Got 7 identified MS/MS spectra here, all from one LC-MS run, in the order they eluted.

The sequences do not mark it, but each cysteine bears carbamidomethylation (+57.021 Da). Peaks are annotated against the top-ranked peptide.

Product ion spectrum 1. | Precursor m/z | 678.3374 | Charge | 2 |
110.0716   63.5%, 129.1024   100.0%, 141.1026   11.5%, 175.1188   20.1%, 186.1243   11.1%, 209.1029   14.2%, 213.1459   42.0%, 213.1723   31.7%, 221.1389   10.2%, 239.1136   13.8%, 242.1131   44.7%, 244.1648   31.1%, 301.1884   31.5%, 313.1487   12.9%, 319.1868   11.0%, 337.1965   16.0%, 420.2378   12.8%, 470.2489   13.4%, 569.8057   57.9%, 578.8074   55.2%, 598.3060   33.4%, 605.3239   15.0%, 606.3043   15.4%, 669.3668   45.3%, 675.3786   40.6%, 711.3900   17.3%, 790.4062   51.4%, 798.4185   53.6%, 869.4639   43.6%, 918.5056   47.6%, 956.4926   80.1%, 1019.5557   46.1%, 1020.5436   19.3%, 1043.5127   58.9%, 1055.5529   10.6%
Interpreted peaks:
175.1188 → y1
470.2489 → y4
598.3060 → y5
711.3900 → y6
798.4185 → y7
869.4639 → y8
956.4926 → y9
1043.5127 → y10
606.3043 → y12++
242.1131 → b3
313.1487 → b4
110.0716 → imm(H)
Interpretation: SGPASSASIQASHR (prob. 0.99)
Probably mixed in: KAHTKDGLGFGPK/2 at m/z 678.38, with y2 244.1648, y3 301.1884, b3 337.1965, y7 675.3786, y8 790.4062, y9 918.5056, y10 1019.5557

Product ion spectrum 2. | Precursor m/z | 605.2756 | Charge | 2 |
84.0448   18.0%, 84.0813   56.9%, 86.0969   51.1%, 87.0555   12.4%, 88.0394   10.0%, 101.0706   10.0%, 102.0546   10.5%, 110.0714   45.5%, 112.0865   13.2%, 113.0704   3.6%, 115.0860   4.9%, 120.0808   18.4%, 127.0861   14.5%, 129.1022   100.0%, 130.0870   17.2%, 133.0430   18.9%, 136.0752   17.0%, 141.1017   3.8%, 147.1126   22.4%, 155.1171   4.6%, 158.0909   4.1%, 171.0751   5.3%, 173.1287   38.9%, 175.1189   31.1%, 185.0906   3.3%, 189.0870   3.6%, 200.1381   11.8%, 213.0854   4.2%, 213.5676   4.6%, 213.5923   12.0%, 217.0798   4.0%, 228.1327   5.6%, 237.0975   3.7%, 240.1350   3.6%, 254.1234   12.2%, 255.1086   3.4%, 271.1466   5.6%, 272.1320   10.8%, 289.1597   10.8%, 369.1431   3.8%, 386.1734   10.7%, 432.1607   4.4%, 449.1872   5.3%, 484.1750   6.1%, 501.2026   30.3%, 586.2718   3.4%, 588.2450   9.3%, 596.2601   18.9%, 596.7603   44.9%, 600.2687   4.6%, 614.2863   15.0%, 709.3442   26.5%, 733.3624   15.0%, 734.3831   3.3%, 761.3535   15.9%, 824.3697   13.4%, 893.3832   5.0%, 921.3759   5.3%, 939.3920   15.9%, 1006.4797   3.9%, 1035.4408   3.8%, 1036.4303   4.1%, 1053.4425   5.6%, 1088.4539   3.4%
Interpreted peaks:
175.1189 → y1
289.1597 → y2
449.1872 → y3
596.2601 → y4
709.3442 → y5
824.3697 → y6
939.3920 → y7
271.1466 → b2
386.1734 → b3
501.2026 → b4
614.2863 → b5
761.3535 → b6
921.3759 → b7
1035.4408 → b8
158.0909 → y1-NH3
272.1320 → y2-NH3
432.1607 → y3-NH3
254.1234 → b2-NH3
369.1431 → b3-NH3
484.1750 → b4-NH3
87.0555 → a1
733.3624 → a6
893.3832 → a7
596.7603 → precursor-NH3++
86.0969 → imm(L/I)
88.0394 → imm(D)
112.0865 → imm(R-NH3)
120.0808 → imm(F)
133.0430 → imm(C(cam))
Interpretation: NRDDIFCNR (prob. 0.99)

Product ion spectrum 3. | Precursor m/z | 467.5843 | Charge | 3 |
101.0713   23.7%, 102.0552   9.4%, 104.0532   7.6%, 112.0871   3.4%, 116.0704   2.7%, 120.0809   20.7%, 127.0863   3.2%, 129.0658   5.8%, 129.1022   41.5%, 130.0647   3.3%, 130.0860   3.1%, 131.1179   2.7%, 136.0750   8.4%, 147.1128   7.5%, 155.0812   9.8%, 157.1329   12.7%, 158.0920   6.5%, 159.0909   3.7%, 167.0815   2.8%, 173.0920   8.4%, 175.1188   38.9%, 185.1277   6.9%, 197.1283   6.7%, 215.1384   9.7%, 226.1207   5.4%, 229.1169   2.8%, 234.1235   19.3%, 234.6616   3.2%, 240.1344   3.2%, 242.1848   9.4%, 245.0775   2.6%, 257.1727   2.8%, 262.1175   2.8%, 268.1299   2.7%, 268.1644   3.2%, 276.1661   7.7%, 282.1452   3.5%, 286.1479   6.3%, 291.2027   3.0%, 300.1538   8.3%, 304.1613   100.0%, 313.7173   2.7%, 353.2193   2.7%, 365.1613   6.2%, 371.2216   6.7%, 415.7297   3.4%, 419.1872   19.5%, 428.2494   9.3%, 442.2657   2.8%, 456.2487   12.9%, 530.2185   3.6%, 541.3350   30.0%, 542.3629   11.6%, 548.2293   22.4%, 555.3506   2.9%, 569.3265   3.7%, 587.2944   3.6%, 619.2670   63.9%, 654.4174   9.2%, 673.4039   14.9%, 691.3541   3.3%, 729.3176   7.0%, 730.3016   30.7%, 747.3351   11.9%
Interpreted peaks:
175.1188 → y1
304.1613 → y2
419.1872 → y3
548.2293 → y4
619.2670 → y5
242.1848 → b2
541.3350 → b5
654.4174 → b6
158.0920 → y1-NH3
286.1479 → y2-H2O
530.2185 → y4-H2O
729.3176 → y6-H2O
730.3016 → y6-NH3
365.1613 → y6-H2O++
353.2193 → b3-H2O
157.1329 → int. AL-CO
185.1277 → int. AL
229.1169 → int. EV
245.0775 → int. ED
282.1452 → int. EVA-H2O
300.1538 → int. EVA
428.2494 → int. KEVA
101.0713 → imm(Q)
102.0552 → imm(E)
112.0871 → imm(R-NH3)
Interpretation: LKEVALQAEDER (prob. 0.99)

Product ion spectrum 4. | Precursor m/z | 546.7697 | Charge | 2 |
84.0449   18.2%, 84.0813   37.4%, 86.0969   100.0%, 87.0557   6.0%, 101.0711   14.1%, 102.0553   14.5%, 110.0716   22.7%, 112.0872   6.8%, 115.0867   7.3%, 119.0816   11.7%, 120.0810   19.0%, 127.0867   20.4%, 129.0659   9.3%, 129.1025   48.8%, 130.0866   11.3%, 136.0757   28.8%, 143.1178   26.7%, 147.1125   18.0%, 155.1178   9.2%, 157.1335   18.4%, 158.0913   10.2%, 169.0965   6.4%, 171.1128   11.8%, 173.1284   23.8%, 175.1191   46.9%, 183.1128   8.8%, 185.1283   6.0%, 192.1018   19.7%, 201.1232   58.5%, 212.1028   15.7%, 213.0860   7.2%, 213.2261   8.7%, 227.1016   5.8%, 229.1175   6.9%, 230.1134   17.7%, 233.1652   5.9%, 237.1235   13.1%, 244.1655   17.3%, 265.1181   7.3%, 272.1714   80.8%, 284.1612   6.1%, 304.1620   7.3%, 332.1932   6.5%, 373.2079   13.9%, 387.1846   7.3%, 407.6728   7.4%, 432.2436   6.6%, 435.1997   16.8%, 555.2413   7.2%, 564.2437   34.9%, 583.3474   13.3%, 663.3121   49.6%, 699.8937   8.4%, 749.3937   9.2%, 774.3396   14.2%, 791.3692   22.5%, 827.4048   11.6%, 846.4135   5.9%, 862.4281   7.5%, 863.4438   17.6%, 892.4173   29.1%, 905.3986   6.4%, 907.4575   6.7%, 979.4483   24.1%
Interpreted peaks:
175.1191 → y1
304.1620 → y2
435.1997 → y3
564.2437 → y4
663.3121 → y5
791.3692 → y6
892.4173 → y7
979.4483 → y8
201.1232 → b2
158.0913 → y1-NH3
774.3396 → y6-NH3
387.1846 → y6-H2O++
183.1128 → b2-H2O
284.1612 → b3-H2O
173.1284 → a2
84.0449 → imm(E-H2O)
86.0969 → imm(L/I)
101.0711 → imm(Q)
102.0553 → imm(E)
112.0872 → imm(R-NH3)
Interpretation: LSTQVEMER (prob. 0.99)

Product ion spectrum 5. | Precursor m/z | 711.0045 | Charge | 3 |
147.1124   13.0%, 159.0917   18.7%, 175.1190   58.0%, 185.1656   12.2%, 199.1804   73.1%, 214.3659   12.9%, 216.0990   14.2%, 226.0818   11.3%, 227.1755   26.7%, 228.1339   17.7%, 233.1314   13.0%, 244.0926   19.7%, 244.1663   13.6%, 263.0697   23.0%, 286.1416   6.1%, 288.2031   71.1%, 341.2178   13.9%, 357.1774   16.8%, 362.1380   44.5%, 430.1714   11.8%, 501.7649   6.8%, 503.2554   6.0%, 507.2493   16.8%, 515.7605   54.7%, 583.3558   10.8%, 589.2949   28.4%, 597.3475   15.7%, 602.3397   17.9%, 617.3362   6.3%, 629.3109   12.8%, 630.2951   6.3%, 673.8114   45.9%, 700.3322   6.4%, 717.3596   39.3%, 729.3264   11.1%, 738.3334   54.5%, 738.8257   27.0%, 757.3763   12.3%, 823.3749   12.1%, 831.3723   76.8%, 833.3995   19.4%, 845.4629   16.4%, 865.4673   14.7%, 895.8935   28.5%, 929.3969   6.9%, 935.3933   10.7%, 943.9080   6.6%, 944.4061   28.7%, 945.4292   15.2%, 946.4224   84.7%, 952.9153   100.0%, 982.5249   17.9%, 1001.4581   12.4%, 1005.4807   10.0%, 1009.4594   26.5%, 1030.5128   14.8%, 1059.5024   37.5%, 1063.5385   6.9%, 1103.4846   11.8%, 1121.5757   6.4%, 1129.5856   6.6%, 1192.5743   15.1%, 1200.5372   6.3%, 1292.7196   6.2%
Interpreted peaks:
175.1190 → y1
1030.5128 → y10
515.7605 → y10++
630.2951 → y12++
673.8114 → y13++
738.3334 → y14++
831.3723 → y15++
895.8935 → y16++
952.9153 → y17++
1009.4594 → y18++
227.1755 → b2
341.2178 → b3
629.3109 → y7-NH3
757.3763 → y8-NH3
507.2493 → y10-NH3++
729.3264 → y14-H2O++
943.9080 → y17-H2O++
944.4061 → y17-NH3++
199.1804 → a2
216.0990 → int. NE-CO
226.0818 → int. NE-H2O
228.1339 → int. LN
244.0926 → int. NE
357.1774 → int. LNE
430.1714 → int. NEW
159.0917 → imm(W)
Interpretation: ILNEWESNDQQQGSGGGRR (prob. 0.99)
Probably mixed in: VDM[+15.9949]INDQGEDIR/2 at m/z 710.82, with y2 288.2031, b3 362.1380, y5 589.2949, y8 946.4224, y9 1059.5024

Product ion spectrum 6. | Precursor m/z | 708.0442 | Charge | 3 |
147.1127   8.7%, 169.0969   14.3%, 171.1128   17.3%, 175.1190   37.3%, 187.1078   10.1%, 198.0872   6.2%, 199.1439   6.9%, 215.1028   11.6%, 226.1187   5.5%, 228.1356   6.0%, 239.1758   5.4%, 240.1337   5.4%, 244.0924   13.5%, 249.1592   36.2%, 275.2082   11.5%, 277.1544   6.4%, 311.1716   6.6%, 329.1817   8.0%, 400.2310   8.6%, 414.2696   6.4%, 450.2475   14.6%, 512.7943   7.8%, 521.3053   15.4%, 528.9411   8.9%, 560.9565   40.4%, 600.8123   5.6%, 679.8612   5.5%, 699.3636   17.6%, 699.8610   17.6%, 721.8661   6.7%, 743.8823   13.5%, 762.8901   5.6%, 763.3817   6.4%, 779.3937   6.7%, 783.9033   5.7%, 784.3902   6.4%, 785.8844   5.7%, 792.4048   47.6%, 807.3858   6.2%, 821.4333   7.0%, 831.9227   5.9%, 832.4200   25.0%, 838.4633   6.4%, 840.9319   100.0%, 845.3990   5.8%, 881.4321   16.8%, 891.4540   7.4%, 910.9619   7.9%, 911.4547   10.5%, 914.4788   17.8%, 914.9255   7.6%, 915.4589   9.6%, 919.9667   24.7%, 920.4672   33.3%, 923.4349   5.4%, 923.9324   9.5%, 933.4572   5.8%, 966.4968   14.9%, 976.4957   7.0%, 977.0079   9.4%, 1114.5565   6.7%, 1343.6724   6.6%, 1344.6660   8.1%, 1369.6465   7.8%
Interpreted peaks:
175.1190 → y1
400.2310 → y4
838.4633 → y8
600.8123 → y11++
743.8823 → y14++
792.4048 → y15++
840.9319 → y16++
891.4540 → y17++
919.9667 → y18++
171.1128 → b2
821.4333 → y8-NH3
831.9227 → y16-H2O++
832.4200 → y16-NH3++
910.9619 → y18-H2O++
911.4547 → y18-NH3++
521.3053 → b6-H2O
169.0969 → int. PA
226.1187 → int. QP
920.4672 → y18++ isotope
Interpretation: GLLGTPPASQAYQPQGRPAGR (prob. 0.99)

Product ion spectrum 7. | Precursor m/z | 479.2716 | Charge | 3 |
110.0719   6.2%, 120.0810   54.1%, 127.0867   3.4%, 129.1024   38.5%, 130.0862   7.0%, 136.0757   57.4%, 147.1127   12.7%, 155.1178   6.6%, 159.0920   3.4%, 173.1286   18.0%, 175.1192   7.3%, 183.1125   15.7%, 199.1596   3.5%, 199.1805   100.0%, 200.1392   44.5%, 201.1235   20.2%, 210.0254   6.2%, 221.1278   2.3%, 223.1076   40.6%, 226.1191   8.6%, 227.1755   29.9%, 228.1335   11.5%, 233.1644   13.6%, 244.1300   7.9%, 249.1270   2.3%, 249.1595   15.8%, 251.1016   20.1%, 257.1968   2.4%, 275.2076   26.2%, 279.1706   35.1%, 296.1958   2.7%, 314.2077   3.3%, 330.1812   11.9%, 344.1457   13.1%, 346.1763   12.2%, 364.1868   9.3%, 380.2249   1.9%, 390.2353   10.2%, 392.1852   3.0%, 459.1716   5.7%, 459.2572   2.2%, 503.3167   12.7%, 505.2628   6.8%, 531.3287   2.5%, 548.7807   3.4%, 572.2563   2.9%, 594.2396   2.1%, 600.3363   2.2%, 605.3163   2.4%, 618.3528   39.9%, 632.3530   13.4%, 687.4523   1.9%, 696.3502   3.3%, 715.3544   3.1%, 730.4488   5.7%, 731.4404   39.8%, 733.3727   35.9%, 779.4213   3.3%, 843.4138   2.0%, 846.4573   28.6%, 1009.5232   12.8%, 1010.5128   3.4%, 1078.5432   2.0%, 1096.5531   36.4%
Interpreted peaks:
147.1127 → y1
275.2076 → y2
390.2353 → y3
503.3167 → y4
733.3727 → y6
846.4573 → y7
1009.5232 → y8
505.2628 → y8++
1096.5531 → y9
548.7807 → y9++
605.3163 → y10++
227.1755 → b2
129.1024 → y1-H2O
130.0862 → y1-NH3
257.1968 → y2-H2O
600.3363 → y5-H2O
1078.5432 → y9-H2O
199.1805 → a2
173.1286 → int. IS-CO
183.1125 → int. IS-H2O
201.1235 → int. IS
223.1076 → int. SY-CO
244.1300 → int. DK
251.1016 → int. SY
296.1958 → int. LIS-H2O
314.2077 → int. LIS
344.1457 → int. IDD
346.1763 → int. ISY-H2O
364.1868 → int. ISY
459.1716 → int. DDLD
136.0757 → imm(Y)
Interpretation: ILISYIDDLDKK (prob. 0.99)

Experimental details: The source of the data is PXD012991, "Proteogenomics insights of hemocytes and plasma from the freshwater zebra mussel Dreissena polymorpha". The sample derives from Dreissena polymorpha. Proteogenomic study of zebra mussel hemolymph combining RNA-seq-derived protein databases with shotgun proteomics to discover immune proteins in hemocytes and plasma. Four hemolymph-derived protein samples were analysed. Proteins were digested with trypsin. Analysis was carried out on Q Exactive.